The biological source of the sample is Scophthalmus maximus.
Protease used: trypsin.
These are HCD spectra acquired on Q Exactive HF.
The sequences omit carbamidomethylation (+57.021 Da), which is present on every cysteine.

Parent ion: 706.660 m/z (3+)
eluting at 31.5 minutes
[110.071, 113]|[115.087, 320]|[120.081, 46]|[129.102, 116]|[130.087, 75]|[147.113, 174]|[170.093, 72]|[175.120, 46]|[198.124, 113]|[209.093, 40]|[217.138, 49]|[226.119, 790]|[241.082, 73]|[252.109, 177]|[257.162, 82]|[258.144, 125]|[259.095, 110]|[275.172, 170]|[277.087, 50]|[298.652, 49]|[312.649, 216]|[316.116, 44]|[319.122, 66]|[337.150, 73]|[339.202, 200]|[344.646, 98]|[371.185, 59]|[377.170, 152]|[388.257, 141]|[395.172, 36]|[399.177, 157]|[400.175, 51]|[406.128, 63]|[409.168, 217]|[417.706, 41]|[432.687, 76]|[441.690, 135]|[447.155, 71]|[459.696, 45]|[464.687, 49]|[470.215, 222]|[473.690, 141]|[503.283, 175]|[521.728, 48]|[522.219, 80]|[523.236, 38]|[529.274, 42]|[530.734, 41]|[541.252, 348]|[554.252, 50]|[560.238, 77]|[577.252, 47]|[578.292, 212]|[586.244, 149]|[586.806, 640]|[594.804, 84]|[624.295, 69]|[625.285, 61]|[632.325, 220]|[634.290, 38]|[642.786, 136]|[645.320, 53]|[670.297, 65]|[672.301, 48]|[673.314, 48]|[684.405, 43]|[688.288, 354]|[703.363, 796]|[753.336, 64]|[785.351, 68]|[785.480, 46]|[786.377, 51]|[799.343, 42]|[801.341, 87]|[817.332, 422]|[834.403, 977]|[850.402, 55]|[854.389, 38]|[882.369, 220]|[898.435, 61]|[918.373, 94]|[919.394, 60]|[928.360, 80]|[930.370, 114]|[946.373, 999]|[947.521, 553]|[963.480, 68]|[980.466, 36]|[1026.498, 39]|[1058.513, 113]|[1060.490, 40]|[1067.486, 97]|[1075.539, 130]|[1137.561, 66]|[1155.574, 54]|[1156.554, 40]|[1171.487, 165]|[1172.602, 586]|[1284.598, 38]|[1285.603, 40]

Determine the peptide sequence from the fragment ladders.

Neutral precursor mass: 2116.958 Da, from m/z 706.660 at charge 3+.

y series, read from the C-terminus, beginning at water plus a proton (19.018):
y1 147.113: +128.095 = K
y2 275.172: +128.059 = Q
y3 388.257: +113.085 = L/I
y4 503.283: +115.026 = D
y5 632.325: +129.042 = E
y6 703.363: +71.038 = A
y7 834.403: +131.040 = M
y9 1075.539: +241.136 = a gap that fits L/I + Q (order open)
y10 1172.602: +97.063 = P
How far from the last y ion to MH+? 945.36 = unidentified residues

We read the b series from the N-terminus, starting from a proton (1.007):
b? 252.109: +251.102 = a gap that fits H + N (order open)
b? 399.177: +147.068 = F
b? 470.215: +71.038 = A
b? 541.252: +71.037 = A
b? 688.288: +147.036 = M(+15.99)
b? 817.332: +129.044 = E
b? 946.373: +129.041 = E
b? 1171.487: +225.114 = a gap that fits P + Q (order open)

The complement of y 1075.539 lies 128.05 from b 1171.487: Q
The complement of y 834.403 lies 113.08 from b 1171.487: L/I

These singly charged ions give only part of the sequence: [gap 251.102]FAAM[+15.9949]EEPQLMAEDLQK. L stands for leucine or isoleucine, which have the same mass.

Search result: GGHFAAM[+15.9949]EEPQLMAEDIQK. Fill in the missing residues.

251.102 Da is GGH, whose residues add up to 251.102.
The peptide's calculated mass is 2116.956 Da.

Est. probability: 99%
Assigned peaks: y1 = 147.11 | y2 = 275.17 | y3 = 388.26 | y4 = 503.28 | y5 = 632.33 | y6 = 703.36 | y7 = 834.40 | y7^2 = 417.71 | y9 = 1075.54 | y10 = 1172.60 | y10^2 = 586.81 | b3 = 252.11 | b4 = 399.18 | b5 = 470.22 | b6 = 541.25 | b7 = 688.29 | b7^2 = 344.65 | b8 = 817.33 | b8^2 = 409.17 | b9 = 946.37 | b9^2 = 473.69 | b10^2 = 522.22 | b11 = 1171.49 | b11^2 = 586.24 | b12^2 = 642.79 | y1-H2O = 129.10 | y1-NH3 = 130.09 | y2-H2O = 257.16 | y2-NH3 = 258.14 | y9-NH3 = 1058.51 | y9-H2O^2 = 529.27 | y10-NH3 = 1155.57 | y10-NH3^2 = 578.29 | b6-H2O = 523.24 | b8-CH4SO = 753.34 | b9-CH4SO = 882.37 | b9-H2O = 928.36 | b9-H2O^2 = 464.69 | b15-H2O^2 = 799.34 | a4 = 371.19 | a9 = 918.37 | internal PQ-CO = 198.12 | internal PQ = 226.12 | internal EE-H2O = 241.08 | internal EE = 259.10 | internal M[+15.9949]E = 277.09 | internal AED = 316.12 | internal PQL = 339.20 | internal M[+15.9949]EE = 406.13 | internal MAED = 447.16 | imm(H) = 110.07 | imm(F) = 120.08